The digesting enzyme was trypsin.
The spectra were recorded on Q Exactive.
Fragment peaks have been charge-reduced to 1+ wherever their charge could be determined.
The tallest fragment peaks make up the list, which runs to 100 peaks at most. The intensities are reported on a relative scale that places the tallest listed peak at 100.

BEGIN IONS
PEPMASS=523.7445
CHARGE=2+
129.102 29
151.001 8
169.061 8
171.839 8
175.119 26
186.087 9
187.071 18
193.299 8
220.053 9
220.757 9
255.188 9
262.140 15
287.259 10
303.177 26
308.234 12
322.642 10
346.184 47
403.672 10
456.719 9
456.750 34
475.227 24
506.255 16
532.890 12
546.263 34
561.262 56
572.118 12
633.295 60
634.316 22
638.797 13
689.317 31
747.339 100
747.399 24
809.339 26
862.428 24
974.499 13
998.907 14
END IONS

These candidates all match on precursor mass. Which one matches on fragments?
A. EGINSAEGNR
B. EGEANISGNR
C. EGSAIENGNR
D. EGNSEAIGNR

A, i.e. EGINSAEGNR. The number of matched b and y ions is 7 for A, 3 for B, 3 for C and 3 for D.

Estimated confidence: secure
Matched peaks: b2-H2O = 169.06 | y1 = 175.12 | b2 = 187.07 | y3 = 346.18 | y4 = 475.23 | y5 = 546.26 | y6 = 633.30 | y7 = 747.34